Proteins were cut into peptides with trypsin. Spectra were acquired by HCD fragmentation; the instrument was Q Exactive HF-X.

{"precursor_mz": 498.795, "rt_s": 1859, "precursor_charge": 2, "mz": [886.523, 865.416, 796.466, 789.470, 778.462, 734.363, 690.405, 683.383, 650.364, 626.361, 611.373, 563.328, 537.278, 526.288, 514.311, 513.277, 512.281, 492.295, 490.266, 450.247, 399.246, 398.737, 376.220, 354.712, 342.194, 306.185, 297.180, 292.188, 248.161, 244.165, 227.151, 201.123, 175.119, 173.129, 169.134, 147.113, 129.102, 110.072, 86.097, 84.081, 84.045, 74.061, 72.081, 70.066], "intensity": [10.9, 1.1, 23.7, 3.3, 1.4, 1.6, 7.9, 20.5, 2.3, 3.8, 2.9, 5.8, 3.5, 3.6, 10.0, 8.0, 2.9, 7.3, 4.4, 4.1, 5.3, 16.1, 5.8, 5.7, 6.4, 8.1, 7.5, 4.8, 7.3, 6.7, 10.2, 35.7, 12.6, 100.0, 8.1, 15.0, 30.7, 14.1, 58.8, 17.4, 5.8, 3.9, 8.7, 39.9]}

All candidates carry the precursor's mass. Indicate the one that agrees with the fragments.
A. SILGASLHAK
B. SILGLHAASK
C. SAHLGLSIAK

The answer is B, SILGLHAASK. Matches among the b and y ions: 7 for A, 9 for B and 1 for C.

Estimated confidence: near certain, 99%
Matched peaks: 84.081: imm(K-NH3); 86.097: imm(L/I); 110.072: imm(H); 129.102: y1-H2O; 147.113: y1; 173.129: a2; 201.123: b2; 342.194: y7++; 376.220: y4; 398.737: y8++; 513.277: y5; 626.361: y6; 683.383: y7; 778.462: y8-H2O; 796.466: y8